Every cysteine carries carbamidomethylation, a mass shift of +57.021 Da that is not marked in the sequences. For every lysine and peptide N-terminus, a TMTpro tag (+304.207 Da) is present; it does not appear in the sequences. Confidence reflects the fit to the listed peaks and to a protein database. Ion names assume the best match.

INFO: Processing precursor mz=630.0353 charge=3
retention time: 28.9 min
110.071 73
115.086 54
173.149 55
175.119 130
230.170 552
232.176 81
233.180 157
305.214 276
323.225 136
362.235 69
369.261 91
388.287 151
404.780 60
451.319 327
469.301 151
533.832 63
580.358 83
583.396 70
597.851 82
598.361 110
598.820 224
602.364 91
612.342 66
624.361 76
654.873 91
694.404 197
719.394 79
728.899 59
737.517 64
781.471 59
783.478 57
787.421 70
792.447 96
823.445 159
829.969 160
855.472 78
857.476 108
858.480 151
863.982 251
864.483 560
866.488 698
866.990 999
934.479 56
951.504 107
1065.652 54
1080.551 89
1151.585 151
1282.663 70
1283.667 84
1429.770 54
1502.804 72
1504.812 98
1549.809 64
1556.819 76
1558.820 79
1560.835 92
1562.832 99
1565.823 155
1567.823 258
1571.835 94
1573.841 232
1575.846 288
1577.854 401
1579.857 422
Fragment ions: 451.319 y1, 580.358 y2, 694.404 y3, 823.445 y4, 951.504 y5, 1080.551 y6, 1151.585 y7, 737.517 b1, 369.261 b1^2+, 404.780 b2^2+, 469.301 b3^2+, 1065.652 b4, 597.851 b5^2+, 654.873 b6^2+, 719.394 b7^2+, 934.479 y5-NH3, 624.361 precursor-NH3^3+, 305.214 cleaved tag
Proposed sequence: KAEQENEK, secure
Modified residues: only the fixed ones
Formula: C63[13C]21H141N15[15N]6O26
Monoisotopic mass: 1887.0883 Da
Precursor mass error: -2.3 ppm
Matched intensity: 21%
Bonds covered: 7 of 7
Protein match: Rho-associated protein kinase 1 (ROCK1, Q13464)
Position in protein: 501-508
Species: Homo sapiens
Observed mass: 1887.084 Da
Residues whose order the peaks leave open: none

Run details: Taxon: Homo sapiens. Protein digestion was performed with trypsin. Run on Orbitrap Exploris 480, fragmented with HCD.